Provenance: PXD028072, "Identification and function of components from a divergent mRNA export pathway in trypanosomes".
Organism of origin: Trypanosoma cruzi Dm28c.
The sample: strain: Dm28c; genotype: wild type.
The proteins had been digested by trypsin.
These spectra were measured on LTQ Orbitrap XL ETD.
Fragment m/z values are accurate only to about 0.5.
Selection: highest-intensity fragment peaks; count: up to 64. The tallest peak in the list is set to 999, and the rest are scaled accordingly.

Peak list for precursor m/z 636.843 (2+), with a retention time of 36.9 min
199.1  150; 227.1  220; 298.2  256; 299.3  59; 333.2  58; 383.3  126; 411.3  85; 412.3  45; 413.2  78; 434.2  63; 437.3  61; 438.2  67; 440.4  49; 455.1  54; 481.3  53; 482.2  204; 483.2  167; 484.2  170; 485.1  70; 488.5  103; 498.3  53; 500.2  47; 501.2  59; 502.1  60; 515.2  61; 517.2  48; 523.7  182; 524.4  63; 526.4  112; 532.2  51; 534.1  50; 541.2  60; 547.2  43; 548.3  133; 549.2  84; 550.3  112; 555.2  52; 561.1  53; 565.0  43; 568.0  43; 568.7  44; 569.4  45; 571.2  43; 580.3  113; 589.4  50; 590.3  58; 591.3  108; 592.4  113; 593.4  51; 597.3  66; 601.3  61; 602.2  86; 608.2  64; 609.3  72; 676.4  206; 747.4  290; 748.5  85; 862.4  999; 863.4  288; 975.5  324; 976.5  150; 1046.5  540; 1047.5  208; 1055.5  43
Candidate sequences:
#1 LLAIDAQNTDAK (prob. 99%)
Modified residues: none; Matched intensity: 64%; Bonds covered: 9 of 11; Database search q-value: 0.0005; Species: Trypanosoma cruzi; Neutral mass: 1271.671 Da
Peak labels:
199.1  150 a2; 227.1  220 b2; 298.2  256 b3; 299.3  59 none; 333.2  58 y3; 383.3  126 a4; 411.3  85 b4; 412.3  45 none; 413.2  78 none; 434.2  63 y4; 437.3  61 none; 438.2  67 none; 440.4  49 none; 455.1  54 none; 481.3  53 none; 482.2  204 none; 483.2  167 none; 484.2  170 none; 485.1  70 none; 488.5  103 y9 2+; 498.3  53 a5; 500.2  47 none; 501.2  59 none; 502.1  60 none; 515.2  61 none; 517.2  48 none; 523.7  182 y10 2+; 524.4  63 none; 526.4  112 b5; 532.2  51 none; 534.1  50 none; 541.2  60 none; 547.2  43 none; 548.3  133 y5; 549.2  84 none; 550.3  112 none; 555.2  52 none; 561.1  53 none; 565.0  43 none; 568.0  43 none; 568.7  44 none; 569.4  45 a6; 571.2  43 none; 580.3  113 y11 2+ or b6-NH3; 589.4  50 none; 590.3  58 none; 591.3  108 none; 592.4  113 none; 593.4  51 none; 597.3  66 b6; 601.3  61 none; 602.2  86 none; 608.2  64 none; 609.3  72 none; 676.4  206 y6; 747.4  290 y7; 748.5  85 y7 13C; 862.4  999 y8; 863.4  288 y8 13C; 975.5  324 y9; 976.5  150 y9 13C; 1046.5  540 y10; 1047.5  208 y10 13C; 1055.5  43 b10